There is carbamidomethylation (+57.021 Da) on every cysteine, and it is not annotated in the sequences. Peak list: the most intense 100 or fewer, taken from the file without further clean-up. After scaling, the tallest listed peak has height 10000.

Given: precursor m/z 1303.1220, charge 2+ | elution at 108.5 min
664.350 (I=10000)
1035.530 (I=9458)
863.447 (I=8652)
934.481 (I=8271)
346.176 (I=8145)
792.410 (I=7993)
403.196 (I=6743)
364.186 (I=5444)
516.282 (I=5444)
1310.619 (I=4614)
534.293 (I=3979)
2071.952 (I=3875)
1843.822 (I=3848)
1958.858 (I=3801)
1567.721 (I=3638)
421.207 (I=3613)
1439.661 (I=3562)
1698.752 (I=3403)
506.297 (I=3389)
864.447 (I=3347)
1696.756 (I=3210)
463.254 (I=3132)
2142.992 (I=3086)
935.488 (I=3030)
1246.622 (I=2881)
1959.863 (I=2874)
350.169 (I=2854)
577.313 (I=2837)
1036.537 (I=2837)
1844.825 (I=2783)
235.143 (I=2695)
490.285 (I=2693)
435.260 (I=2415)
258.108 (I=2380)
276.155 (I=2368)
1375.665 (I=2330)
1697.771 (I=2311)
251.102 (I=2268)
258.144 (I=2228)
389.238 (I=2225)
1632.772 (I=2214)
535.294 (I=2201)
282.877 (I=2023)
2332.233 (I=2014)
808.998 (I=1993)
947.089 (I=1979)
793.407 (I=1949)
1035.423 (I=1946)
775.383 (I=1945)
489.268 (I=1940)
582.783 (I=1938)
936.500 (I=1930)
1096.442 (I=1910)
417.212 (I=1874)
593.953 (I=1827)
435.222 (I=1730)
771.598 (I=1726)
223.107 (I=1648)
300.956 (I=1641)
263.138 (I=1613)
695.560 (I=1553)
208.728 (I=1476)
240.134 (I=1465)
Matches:
1) LSYVALDFEQEM[Oxidation]QTAAQSSTLEK	99%
Calculated mass: 2604.2265 Da | Error: +1.1 ppm | Backbone bonds with an ion: 18 of 22
Identified fragments: 664.350 y_6 | 1035.530 y_10 | 863.447 y_8 | 934.481 y_9 | 346.176 b_3-H2O | 792.410 y_7 | 364.186 b_3 | 516.282 b_5-H2O | 1310.619 y_12 | 534.293 b_5 | 2071.952 y_18 | 1843.822 y_16 | 1958.858 y_17 | 1567.721 y_14 | 421.207 int(SYVA) | 1439.661 y_13 | 506.297 a_5 | 864.447 y_8 13C | 1696.756 y_15 | 463.254 b_4 | 2142.992 y_19 | 935.488 y_9 13C | 1246.622 y_12-CH4SO | 1959.863 y_17 13C | 350.169 int(SYV) | 577.313 y_5 | 1036.537 y_10 13C | 1844.825 y_16 13C | 235.143 int(YV-CO) | 490.285 y_4 | 435.260 a_4 | 258.108 int(EQ) | 276.155 y_2 | 1375.665 y_13-CH4SO | 1697.771 y_15 13C | 251.102 int(SY) | 258.144 y_2-H2O | 389.238 y_3 | 1632.772 y_15-CH4SO | 535.294 b_5 13C | 793.407 y_7 13C | 775.383 y_7-NH3 | 936.500 y_9 13C2 | 223.107 int(SY-CO) | 263.138 int(YV)

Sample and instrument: Origin (species): Sparus aurata. Recorded for this sample: material: skin mucus; treatment: hypoxia. Enzymatic digestion was performed using trypsin. Note that the instrument was Q Exactive.